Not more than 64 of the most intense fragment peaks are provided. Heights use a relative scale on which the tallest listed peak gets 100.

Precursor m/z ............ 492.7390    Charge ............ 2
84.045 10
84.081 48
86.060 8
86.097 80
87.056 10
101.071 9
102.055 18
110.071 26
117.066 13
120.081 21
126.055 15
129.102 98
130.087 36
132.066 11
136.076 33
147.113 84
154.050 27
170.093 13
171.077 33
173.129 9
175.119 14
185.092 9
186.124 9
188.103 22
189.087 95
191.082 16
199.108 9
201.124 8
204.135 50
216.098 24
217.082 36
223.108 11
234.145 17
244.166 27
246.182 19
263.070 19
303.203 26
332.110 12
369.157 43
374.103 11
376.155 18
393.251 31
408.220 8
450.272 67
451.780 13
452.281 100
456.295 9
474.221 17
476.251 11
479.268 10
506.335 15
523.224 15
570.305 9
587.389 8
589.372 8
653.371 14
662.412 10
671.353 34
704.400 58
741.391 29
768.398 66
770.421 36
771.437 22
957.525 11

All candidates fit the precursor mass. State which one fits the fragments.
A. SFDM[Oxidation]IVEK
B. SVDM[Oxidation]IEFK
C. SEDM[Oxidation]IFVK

C fits best. The counts of b and y ions that match are 1 for A, 1 for B and 8 for C.

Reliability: 99%
Annotated peaks: [(84.045, "Imm-E-18"), (84.081, "Imm-K-17"), (86.097, "Imm-L/I"), (102.055, "Imm-E"), (120.081, "Imm-F"), (129.102, "y1-18"), (130.087, "y1-17"), (147.113, "y1"), (189.087, "a2"), (217.082, "b2"), (246.182, "y2"), (332.110, "b3"), (376.155, "int DM[Oxidation]I"), (393.251, "y3"), (506.335, "y4"), (523.224, "int DM[Oxidation]IF"), (589.372, "y5-64"), (653.371, "y5"), (704.400, "y6-64"), (768.398, "y6")]